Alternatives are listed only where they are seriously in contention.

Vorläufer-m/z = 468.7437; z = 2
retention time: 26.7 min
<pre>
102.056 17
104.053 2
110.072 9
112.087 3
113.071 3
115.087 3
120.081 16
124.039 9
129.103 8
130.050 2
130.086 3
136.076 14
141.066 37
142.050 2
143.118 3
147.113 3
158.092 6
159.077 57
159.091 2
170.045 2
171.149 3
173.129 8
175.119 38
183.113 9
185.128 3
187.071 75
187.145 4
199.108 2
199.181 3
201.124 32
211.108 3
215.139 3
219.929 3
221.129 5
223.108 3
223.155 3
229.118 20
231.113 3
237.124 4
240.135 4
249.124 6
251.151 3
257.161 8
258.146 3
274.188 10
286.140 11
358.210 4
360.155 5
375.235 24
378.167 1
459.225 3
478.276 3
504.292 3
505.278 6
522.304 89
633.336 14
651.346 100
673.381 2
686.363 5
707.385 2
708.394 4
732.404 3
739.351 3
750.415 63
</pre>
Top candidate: GEVEFTVR [confident]
Chemical formula: C41H65N11O14 | Calculated monoisotopic mass: 935.4712 Da | Intensity explained: 80% | Cleavages seen: 6 of 7 | Measured neutral mass: 935.473 Da
Ions assigned: 175.119: y1, 274.188: y2, 375.235: y3, 522.304: y4, 651.346: y5, 750.415: y6, 187.071: b2, 286.140: b3, 158.092: y1-NH3, 257.161: y2-NH3, 358.210: y3-NH3, 504.292: y4-H2O, 505.278: y4-NH3, 633.336: y5-H2O, 732.404: y6-H2O, 159.077: a2, 258.146: a3, 173.129: internal-TV-CO, 183.113: internal-TV-H2O, 201.124: internal-TV, 211.108: internal-EV-H2O, 221.129: internal-FT-CO, 229.118: internal-EV, 231.113: internal-FT-H2O, 249.124: internal-FT, 360.155: internal-EFT-H2O, 378.167: internal-EFT, 102.056: imm. E, 112.087: imm. R-NH3, 120.081: imm. F

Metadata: Protease used: trypsin. Mass spectrometer used: Q Exactive.